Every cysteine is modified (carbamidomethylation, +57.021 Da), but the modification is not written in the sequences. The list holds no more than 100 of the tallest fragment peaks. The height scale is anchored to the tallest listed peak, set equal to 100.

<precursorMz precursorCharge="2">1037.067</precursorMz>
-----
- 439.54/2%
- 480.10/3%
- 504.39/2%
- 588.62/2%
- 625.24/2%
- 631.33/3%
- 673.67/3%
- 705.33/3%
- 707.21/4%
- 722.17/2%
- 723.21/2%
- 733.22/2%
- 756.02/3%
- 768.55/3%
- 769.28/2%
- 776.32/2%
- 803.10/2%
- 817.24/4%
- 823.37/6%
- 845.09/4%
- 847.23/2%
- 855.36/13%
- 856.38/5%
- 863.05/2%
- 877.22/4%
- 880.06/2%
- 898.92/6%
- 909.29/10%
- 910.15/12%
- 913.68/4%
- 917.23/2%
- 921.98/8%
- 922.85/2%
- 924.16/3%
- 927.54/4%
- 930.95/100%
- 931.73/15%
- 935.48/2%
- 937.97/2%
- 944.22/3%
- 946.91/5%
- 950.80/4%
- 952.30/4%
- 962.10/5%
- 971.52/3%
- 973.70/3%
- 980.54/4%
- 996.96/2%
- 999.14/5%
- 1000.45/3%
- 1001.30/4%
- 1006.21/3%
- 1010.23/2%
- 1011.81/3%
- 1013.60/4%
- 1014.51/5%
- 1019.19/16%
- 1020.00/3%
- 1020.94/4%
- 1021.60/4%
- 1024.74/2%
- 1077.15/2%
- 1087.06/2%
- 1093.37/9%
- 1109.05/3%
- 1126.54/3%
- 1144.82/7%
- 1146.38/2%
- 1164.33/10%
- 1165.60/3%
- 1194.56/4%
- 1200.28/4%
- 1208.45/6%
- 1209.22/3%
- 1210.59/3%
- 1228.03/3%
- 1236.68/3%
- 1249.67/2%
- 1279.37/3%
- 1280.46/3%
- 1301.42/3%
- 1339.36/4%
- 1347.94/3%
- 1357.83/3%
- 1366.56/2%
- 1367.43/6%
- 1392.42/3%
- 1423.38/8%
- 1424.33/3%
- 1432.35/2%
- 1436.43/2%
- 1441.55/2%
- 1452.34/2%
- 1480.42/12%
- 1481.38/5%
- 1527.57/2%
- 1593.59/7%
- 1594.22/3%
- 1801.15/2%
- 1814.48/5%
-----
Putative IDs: {"VLPGILGGSADLASSNM[+15.9949]TLLK": "tentative, 50%", "VLPGLLGGSADLASSNM[+15.9949]TLLK": "tentative, 50%"}
These differ only by I and L, which have the same mass.
Precursor neutral mass: 2072.119 Da
Peak assignments for the first candidate:
480.10	b5
707.21	b8
776.32	b9-H2O
847.23	b10-H2O
909.29	y8
921.98	y19-H2O²⁺
930.95	y19²⁺
952.30	a11
1093.37	y10 or b12
1146.38	b13-H2O
1164.33	b13
1208.45	y11
1279.37	y12
1366.56	y13
1480.42	y15
1481.38	y15+i
1593.59	y16

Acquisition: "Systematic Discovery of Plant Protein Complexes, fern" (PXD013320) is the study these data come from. The biological source of the sample is Ceratopteris richardii. Proteins were cut into peptides with trypsin. Run on Orbitrap Fusion. Fragments were measured at unit resolution, so match them within 0.5 m/z.